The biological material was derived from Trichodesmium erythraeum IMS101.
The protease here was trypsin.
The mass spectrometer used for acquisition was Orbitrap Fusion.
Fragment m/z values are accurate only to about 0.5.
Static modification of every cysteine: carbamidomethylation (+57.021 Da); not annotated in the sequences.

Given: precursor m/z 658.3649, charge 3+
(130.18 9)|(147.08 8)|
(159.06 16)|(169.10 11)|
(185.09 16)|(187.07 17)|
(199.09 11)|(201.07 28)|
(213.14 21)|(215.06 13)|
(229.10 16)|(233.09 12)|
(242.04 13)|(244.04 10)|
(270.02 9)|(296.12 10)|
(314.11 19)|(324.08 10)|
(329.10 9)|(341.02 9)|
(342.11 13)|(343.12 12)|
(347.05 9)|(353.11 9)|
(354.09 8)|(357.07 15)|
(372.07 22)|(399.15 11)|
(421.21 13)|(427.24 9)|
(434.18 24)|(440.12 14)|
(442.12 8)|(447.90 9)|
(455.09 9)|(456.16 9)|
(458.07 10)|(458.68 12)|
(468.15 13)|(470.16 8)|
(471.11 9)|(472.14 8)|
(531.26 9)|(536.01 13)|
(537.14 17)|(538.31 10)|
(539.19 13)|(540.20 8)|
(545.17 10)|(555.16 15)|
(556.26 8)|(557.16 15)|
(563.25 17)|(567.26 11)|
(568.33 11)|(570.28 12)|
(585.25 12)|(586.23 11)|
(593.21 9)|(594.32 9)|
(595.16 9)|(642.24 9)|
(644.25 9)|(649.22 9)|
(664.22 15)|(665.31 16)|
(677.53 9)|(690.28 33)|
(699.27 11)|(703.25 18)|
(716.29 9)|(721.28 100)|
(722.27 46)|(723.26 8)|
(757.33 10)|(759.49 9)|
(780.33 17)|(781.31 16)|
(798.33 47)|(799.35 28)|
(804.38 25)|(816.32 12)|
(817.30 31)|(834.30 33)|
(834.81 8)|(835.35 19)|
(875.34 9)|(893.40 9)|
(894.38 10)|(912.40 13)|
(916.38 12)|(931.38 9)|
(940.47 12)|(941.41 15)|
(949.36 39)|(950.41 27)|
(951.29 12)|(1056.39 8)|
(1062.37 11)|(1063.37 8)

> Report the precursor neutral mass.
1972.073 Da. Working: subtract the proton mass 1.00728 from the m/z, then multiply by 3.

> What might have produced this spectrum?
{"VLTLQGADIIDIGTESTVK": "99%"}

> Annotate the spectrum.
147.08 [y1] | 347.05 [y3] | 434.18 [y4] | 563.25 [y5] | 664.22 [y6] | 721.28 [y7] | 834.30 [y8] | 949.36 [y9] | 213.14 [b2] | 314.11 [b3] | 427.24 [b4] | 798.33 [b8] | 456.16 [b9 2+] | 570.28 [b11 2+] | 229.10 [y2-NH3] | 329.10 [y3-H2O] | 545.17 [y5-H2O] | 703.25 [y7-H2O] | 816.32 [y8-H2O] | 817.30 [y8-NH3] | 296.12 [b3-H2O] | 594.32 [b6-H2O] | 665.31 [b7-H2O] | 780.33 [b8-H2O] | 185.09 [a2] | 722.27 [y7 isotope] | 799.35 [b8 isotope] | 950.41 [y9 isotope]